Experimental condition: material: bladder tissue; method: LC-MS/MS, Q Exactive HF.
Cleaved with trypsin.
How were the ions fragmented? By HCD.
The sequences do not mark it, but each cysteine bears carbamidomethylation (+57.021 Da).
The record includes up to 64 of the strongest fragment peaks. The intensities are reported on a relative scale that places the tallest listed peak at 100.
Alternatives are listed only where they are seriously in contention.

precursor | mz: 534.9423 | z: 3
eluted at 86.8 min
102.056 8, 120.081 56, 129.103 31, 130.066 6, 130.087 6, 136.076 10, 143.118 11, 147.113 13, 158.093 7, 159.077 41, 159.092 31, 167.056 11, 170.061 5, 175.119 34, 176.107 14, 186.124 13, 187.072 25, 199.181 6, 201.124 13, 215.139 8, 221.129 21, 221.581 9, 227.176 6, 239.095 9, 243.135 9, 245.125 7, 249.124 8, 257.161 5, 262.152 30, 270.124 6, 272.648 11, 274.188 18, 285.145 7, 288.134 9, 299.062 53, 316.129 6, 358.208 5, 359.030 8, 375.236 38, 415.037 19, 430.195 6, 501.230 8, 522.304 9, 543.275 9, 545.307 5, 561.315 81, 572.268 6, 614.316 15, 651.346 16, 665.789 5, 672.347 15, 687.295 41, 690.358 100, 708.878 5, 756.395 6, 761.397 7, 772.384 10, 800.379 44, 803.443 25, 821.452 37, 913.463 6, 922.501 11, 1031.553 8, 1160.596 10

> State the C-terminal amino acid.
Arginine, i.e. R.

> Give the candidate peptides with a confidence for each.
DAAGKEDIIEWLSR
Confidence: 0.99

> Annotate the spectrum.
102.056 = E immonium; 158.093 = y1-NH3; 159.077 = a2; 159.092 = W immonium; 175.119 = y1; 186.124 = internal GK; 187.072 = b2; 199.181 = internal II-CO; 201.124 = internal LS; 215.139 = internal IE-CO; 227.176 = internal II; 243.135 = internal IE; 245.125 = y2-NH3; 257.161 = internal AGK; 262.152 = y2; 272.648 = y4-NH3 2+; 288.134 = internal EW-CO; 316.129 = internal EW; 358.208 = y3-NH3; 375.236 = y3; 430.195 = internal GKED; 561.315 = y4; 572.268 = b6; 672.347 = y5-H2O; 687.295 = b7; 690.358 = y5; 708.878 = y12 2+; 772.384 = a8; 800.379 = b8; 803.443 = y6; 913.463 = b9; 1031.553 = y8; 1160.596 = y9

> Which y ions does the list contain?
y1, y2, y3, y4, y5, y6, y8, y9 and y12.